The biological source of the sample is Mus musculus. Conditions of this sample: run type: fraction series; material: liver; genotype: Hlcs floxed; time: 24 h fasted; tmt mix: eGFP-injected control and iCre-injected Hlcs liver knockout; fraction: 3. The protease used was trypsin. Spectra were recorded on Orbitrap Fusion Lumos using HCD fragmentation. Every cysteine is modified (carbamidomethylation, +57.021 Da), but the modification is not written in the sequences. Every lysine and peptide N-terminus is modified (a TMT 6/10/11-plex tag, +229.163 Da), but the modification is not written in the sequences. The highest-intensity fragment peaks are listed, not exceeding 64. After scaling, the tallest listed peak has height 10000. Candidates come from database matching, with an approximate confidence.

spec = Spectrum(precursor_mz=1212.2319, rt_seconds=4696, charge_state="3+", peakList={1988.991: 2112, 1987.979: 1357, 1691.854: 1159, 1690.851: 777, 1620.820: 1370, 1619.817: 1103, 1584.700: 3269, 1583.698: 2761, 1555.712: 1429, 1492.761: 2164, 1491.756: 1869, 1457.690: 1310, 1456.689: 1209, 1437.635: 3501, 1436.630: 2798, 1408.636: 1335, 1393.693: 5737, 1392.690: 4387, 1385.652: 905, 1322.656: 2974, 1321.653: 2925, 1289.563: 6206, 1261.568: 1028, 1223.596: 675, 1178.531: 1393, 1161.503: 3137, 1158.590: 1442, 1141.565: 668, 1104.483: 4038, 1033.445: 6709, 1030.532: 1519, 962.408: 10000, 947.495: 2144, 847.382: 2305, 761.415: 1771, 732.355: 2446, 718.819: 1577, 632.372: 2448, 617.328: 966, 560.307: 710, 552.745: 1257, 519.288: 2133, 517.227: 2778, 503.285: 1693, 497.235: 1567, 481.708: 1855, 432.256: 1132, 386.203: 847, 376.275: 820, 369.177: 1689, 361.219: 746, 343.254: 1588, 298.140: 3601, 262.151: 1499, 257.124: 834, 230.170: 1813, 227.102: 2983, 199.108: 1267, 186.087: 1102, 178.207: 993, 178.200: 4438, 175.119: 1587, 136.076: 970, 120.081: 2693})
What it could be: {"LCGGDDDAAGQFFPEAAQVAYQM(ox)WELSAVSR": 0.99}
Modified residues: oxidation on M23
Chemical formula: C156[13C]4H237N40[15N]O52S2
Share of listed intensity explained: 88%
Bond coverage: 23 of 30
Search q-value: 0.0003
Precursor neutral mass: 3633.674 Da
Assigned peaks: b(7) = 962.408; b(8) = 1033.445; b(11) = 1289.563; y(12)-CH4SO 13C = 1393.693; y(12)-CH4SO = 1392.690; b(9) = 1104.483; internal PEA = 298.140; b(12) 13C = 1437.635; b(13) 13C = 1584.700; b(10) = 1161.503; internal PE = 227.102; y(11)-CH4SO 13C = 1322.656; y(11)-CH4SO = 1321.653; b(12) = 1436.630; b(13) = 1583.698; imm. F = 120.081; y(6) = 632.372; b(5) = 732.355; b(6) = 847.382; y(13)-CH4SO 13C = 1492.761; y(8) = 947.495; y(5) = 519.288; y(18)-CH4SO 13C = 1988.991; y(13)-CH4SO = 1491.756; whole tag = 230.170; y(7) = 761.415; b(2) = 503.285; internal PEAA = 369.177; b(1) = 343.254; y(1) = 175.119; internal PEAAQ = 497.235; y(9)-CH4SO = 1030.532; y(2) = 262.151; y(10)-CH4SO = 1158.590; a(13) = 1555.712; y(14)-CH4SO 13C = 1620.820; y(18)-CH4SO = 1987.979; a(12) = 1408.636; y(12) 13C = 1457.690; internal PE-CO = 199.108; y(12) = 1456.689; y(15)-CH4SO 13C = 1691.854; y(4) = 432.256; y(14)-CH4SO = 1619.817; internal GQ = 186.087; a(11) = 1261.568; imm. Y = 136.076; b(4) = 617.328; y(11) = 1385.652; internal AGQ = 257.124; y(15)-CH4SO = 1690.851; y(3) = 361.219; b(3) = 560.307